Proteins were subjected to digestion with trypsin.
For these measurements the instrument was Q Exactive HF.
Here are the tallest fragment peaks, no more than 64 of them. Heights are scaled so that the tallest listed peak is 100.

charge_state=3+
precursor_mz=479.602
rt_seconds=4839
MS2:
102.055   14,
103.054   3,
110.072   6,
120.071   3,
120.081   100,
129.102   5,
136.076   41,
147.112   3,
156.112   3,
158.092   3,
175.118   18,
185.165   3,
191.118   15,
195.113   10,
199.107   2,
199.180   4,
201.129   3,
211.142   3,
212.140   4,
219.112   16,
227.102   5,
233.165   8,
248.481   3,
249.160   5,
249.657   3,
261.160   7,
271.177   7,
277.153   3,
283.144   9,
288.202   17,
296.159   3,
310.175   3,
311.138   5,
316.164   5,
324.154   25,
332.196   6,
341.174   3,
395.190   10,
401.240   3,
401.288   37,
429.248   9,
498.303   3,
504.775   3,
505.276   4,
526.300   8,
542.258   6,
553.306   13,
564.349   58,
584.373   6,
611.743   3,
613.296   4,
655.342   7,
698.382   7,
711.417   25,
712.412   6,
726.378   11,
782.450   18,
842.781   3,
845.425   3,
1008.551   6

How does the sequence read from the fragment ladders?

Converting the precursor at m/z 479.602 (3+) to neutral mass gives 1435.784 Da.

y ions in order from the C-terminus, measured from water plus a proton (19.018):
y1 175.118: +156.100 = R
y2 288.202: +113.084 = L/I
y3 401.288: +113.086 = L/I
y4 564.349: +163.061 = Y
y5 711.417: +147.068 = F
y6 782.450: +71.033 = A
y8 1008.551: +226.101 = perhaps E + P (order unknown)
Mass difference, last y ion to MH+: 428.24 = unidentified residues

b series, read from the N-terminus, starting from a proton (1.007):
b2 219.112: +218.105 = perhaps A + F (order unknown)
b3 332.196: +113.084 = L/I
b4 429.248: +97.052 = P
b5 526.300: +97.052 = P
b6 655.342: +129.042 = E
b7 726.378: +71.036 = A

From these steps alone: [218.105]LPPEAFYLLR. Any L could be I.

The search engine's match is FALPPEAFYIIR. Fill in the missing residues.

218.105 = FA (calculated 218.106)
The whole peptide comes to 1435.786 Da, against 1435.784 measured.

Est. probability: 99%
Fragment assignments: 120.081 = Imm-F; 564.349 = y4; 136.076 = Imm-Y; 401.288 = y3; 324.154 = internal PPE; 711.417 = y5; 175.118 = y1; 782.450 = y6; 288.202 = y2; 219.112 = b2; 191.118 = a2; 102.055 = Imm-E; 553.306 = y9++; 726.378 = b7; 195.113 = internal PP; 395.190 = internal PPEA; 283.144 = internal FY-CO; 429.248 = b4; 526.300 = b5; 655.342 = b6; 698.382 = a7; 271.177 = y2-NH3; 332.196 = b3; 542.258 = internal PPEAF; 1008.551 = y8; 311.138 = internal FY; 227.102 = internal PE; 249.160 = internal YI-CO; 158.092 = y1-NH3; 498.303 = a5; 277.153 = internal YI; 504.775 = y8++; 211.142 = internal LP; 199.107 = internal PE-CO